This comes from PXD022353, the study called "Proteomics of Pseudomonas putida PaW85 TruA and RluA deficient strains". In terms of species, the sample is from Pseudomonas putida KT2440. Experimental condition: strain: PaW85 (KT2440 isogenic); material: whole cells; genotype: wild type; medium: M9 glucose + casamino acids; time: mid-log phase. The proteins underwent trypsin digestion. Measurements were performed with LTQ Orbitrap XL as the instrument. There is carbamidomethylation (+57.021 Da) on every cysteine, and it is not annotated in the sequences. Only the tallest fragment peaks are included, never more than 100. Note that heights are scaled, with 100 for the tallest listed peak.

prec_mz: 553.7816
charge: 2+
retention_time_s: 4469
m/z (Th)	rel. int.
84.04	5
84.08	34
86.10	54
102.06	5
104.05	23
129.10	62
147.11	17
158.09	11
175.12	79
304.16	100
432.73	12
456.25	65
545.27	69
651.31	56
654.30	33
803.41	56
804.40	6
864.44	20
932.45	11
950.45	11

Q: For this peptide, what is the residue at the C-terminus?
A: Arginine (R)

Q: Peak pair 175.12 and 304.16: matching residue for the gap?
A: The match is glutamate (E): gap 129.04, residue mass 129.04.

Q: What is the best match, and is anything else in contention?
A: RALDAFEER
Estimated confidence: 95%
Alternative assignments: n/a

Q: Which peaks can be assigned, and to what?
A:
84.04  imm. E-H2O
86.10  imm. L/I
102.06  imm. E
158.09  y1-NH3
175.12  y1
304.16  y2
456.25  b4
545.27  prec-NH3++
651.31  y5
803.41  b7
932.45  b8
950.45  y8

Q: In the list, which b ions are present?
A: b4, b7 and b8.

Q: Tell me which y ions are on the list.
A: y1, y2, y5 and y8.

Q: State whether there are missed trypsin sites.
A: Yes: after R1 (1 in all).